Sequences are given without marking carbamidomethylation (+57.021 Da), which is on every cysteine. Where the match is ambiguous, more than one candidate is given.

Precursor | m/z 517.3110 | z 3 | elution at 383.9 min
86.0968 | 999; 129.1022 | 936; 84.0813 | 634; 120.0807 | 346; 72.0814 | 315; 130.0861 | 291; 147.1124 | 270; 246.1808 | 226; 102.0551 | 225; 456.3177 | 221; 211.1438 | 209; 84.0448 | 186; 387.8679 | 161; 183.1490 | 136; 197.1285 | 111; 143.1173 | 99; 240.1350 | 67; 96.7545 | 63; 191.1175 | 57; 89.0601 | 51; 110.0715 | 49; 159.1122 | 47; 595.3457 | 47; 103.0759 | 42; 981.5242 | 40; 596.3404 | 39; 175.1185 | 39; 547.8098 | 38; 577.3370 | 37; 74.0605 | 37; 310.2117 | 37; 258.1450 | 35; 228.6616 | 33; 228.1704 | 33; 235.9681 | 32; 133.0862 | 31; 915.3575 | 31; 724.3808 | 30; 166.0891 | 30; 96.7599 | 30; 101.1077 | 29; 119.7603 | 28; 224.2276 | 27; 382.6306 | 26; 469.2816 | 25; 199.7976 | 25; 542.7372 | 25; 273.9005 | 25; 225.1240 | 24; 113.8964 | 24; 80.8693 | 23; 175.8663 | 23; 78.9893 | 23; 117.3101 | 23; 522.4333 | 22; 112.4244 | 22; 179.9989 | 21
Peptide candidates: {"(-17.03)-QLEKLEEKIPIVK": 0.99}
Formula: C72H124N16O21 | Monoisotopic mass: 1548.9127 Da | Bonds covered: 8 of 12 | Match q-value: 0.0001 | Source protein: Perilipin (TRIADDRAFT_54291, B3RRM2) | Location: 79-91 | Neutral mass: 1548.911 Da
Interpreted peaks:
ion	m/z
y1 +K	147.1124
y1^2	74.0605
y2 +V	246.1808
y4 +PI	456.3177
y4^2	228.6616
b2 +(-17.03)-QL	225.1240
b5 +EKL	595.3457
b6 +E	724.3808
b8 +EK	981.5242
b9^2 +I	547.8098
b10^2 +P	596.3404
y1-H2O	129.1022
y1-NH3	130.0861
y2-H2O	228.1704
y8-H2O^2	469.2816
b5-H2O	577.3370
a1	84.0448
a2	197.1285
internal-IP-CO	183.1490
internal-IP	211.1438
internal-EK-H2O	240.1350
internal-EK	258.1450
internal-PIV	310.2117
imm V	72.0814
imm K-NH3	84.0813
imm L/I	86.0968
imm K	101.1077
imm E	102.0551

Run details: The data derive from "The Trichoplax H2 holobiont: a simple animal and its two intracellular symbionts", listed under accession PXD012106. The sample is from Trichoplax sp. H2. Sample details: material: whole animals. Proteolytic enzyme: trypsin. Fragmentation was carried out by HCD, with Q Exactive as the instrument.